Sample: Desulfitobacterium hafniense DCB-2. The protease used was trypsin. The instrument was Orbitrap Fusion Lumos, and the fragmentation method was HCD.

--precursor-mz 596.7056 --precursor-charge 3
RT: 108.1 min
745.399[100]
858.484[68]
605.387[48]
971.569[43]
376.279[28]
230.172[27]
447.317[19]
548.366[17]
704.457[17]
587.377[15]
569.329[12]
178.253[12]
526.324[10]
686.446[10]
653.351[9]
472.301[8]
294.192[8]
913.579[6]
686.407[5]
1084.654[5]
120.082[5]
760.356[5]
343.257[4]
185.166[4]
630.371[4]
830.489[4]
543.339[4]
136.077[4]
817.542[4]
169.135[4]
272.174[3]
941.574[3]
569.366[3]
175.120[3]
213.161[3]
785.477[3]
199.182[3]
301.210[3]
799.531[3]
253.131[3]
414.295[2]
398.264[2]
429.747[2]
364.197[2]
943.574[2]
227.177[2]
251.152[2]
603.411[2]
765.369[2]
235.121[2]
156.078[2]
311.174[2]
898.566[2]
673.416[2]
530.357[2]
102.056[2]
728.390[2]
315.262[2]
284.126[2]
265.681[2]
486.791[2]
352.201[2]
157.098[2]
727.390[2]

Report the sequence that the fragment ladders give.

The precursor is at m/z 596.7056, its charge is 3+, and its neutral mass is 1787.095 Da.

y ladder, starting at 19.018 for water plus a proton, read from the C-terminus:
y1 376.279: +357.261 = K(+229.16)
y2 447.317: +71.038 = A
y3 548.366: +101.049 = T
y4 605.387: +57.021 = G
y5 704.457: +99.070 = V
y6 817.542: +113.085 = L/I
From the last y ion to the whole peptide (MH+): 970.56 = an unresolved gap

b series read N-terminus first; origin at a proton (1.007):
b1 343.257: +342.250 = L/I with the terminal +229.16
b2 472.301: +129.044 = E
b3 543.339: +71.038 = A
b4 630.371: +87.032 = S
b5 745.399: +115.028 = D
b6 858.484: +113.085 = L/I
b7 971.569: +113.085 = L/I
b8 1084.654: +113.085 = L/I

The peptide matched here is [TMT6plex]-IEASDILLVGTAK[TMT6plex]; its mass is calculated as 1787.081 Da. These steps cannot tell L from I.

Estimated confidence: 99%
Fragment assignments:
376.279,y1
447.317,y2
548.366,y3
605.387,y4
704.457,y5
817.542,y6
343.257,b1
472.301,b2
543.339,b3
630.371,b4
745.399,b5
858.484,b6
971.569,b7
1084.654,b8
530.357,y3-18
265.681,y3-18^2
587.377,y4-18
294.192,y4-18^2
686.446,y5-18
799.531,y6-18
727.390,b5-18
315.262,a1
830.489,a6
943.574,a7
157.098,int(VG)
185.166,int(LV-28)
199.182,int(IL-28)
213.161,int(LV)
227.177,int(IL)
102.056,E immonium
230.172,intact tag